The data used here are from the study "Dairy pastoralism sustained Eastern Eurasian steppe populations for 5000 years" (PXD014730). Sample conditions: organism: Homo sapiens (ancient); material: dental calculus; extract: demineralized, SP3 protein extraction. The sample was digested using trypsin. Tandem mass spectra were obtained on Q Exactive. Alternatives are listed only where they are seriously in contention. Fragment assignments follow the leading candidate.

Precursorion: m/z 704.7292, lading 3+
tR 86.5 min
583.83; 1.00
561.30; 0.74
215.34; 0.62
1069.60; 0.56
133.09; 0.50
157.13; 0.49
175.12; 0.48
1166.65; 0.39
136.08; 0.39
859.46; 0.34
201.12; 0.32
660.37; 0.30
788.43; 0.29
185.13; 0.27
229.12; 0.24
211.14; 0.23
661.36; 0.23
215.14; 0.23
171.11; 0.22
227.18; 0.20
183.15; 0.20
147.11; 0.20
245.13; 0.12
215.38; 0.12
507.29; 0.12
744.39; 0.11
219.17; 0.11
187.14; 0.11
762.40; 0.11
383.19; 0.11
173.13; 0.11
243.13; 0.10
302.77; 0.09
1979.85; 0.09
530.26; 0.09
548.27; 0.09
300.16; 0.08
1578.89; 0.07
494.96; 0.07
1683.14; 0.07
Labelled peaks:
y11^2+ 583.83
y5 561.30
y10 1069.60
a2 157.13
y1 175.12
y11 1166.65
y8 859.46
LS internal 201.12
y6 660.37
y7 788.43
b2 185.13
IP internal 211.14
PTTTFI internal 661.36
IT internal 215.14
GL internal 171.11
IP-CO internal 183.15
PPLAQ internal 507.29
IT-CO internal 187.14
LS-CO internal 173.13
PTTTF internal 548.27
PTT internal 300.16
Proposed peptide: AIPTTTFITPPLAQVGLSER (confidence 0.90)
PTMs: none | Theoretical neutral mass: 2111.1627 Da | Share of listed intensity explained: 66% | Bonds covered: 8 of 19 | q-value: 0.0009 | Precursor neutral mass: 2111.166 Da | Stretches of unproven order: A1-I2, P3-T9, P11-L12, G16-E19